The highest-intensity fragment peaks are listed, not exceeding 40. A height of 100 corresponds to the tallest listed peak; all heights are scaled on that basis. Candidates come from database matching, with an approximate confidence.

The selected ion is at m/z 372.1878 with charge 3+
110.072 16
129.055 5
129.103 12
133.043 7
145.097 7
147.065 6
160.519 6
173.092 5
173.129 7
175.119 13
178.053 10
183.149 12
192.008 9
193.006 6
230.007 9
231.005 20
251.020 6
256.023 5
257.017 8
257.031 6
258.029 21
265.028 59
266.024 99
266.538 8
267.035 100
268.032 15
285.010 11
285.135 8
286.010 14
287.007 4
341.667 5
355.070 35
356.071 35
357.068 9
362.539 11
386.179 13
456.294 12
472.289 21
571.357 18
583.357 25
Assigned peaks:
imm H 110.072
a1 133.043
y1 175.119
y5 583.357
ID: C[+57.0215]SFHPIPTR, highly likely, 90%
Formula: C49H75N15O13S | Intensity explained: 9% | Bond coverage: 2 of 8 | Species: Homo sapiens | Measured neutral mass: 1113.542 Da

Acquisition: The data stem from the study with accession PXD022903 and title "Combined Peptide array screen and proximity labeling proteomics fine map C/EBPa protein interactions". Taxonomy: Homo sapiens. The sample: strain: NB4; material: cells; genotype: BirA* ligase only (control); extract: neutravidin pulldown of biotinylated proteins; method: BioID, label-free DDA, Q Exactive HF-X. Cleavage enzyme: trypsin. Fragmentation type: HCD.